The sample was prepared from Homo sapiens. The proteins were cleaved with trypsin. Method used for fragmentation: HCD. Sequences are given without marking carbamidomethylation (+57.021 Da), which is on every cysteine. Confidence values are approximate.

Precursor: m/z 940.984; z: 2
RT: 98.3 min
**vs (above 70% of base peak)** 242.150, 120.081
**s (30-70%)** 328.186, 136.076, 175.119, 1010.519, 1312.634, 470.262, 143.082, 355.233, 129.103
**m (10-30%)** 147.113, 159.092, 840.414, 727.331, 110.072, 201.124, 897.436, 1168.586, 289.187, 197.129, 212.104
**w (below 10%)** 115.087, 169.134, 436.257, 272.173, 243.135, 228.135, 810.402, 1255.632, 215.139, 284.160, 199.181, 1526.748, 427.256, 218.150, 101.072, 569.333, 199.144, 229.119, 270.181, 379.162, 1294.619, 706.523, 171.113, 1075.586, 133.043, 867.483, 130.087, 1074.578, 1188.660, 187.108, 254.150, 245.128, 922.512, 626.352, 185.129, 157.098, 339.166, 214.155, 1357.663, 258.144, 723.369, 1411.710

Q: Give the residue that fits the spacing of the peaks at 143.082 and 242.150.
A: Gap of 99.068 observed, consistent with residue mass 99.068 for valine (V).

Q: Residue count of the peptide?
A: A total of 18 residues.

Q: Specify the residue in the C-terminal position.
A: Lysine, symbol K.

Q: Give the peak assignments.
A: 115.087 [a1]; 120.081 [imm(F)]; 129.103 [y1-H2O]; 130.087 [y1-NH3]; 133.043 [imm(C(cam))]; 143.082 [b1]; 147.113 [y1]; 157.098 [int. VG]; 171.113 [int. GI]; 201.124 [y2-NH3]; 214.155 [a2]; 218.150 [y2]; 229.119 [int. LD]; 242.150 [b2]; 289.187 [y3]; 328.186 [int. VLD]; 355.233 [b3]; 427.256 [int. VLDV]; 436.257 [y4]; 470.262 [b4]; 569.333 [b5]; 626.352 [b6]; 727.331 [y6]; 840.414 [y7]; 1010.519 [y9]; 1168.586 [y11]; 1312.634 [y13]; 1411.710 [y14]; 1526.748 [y15]

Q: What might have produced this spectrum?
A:
1. [Carbamyl]-VVLDVGSGTGILCMFAAK (confident)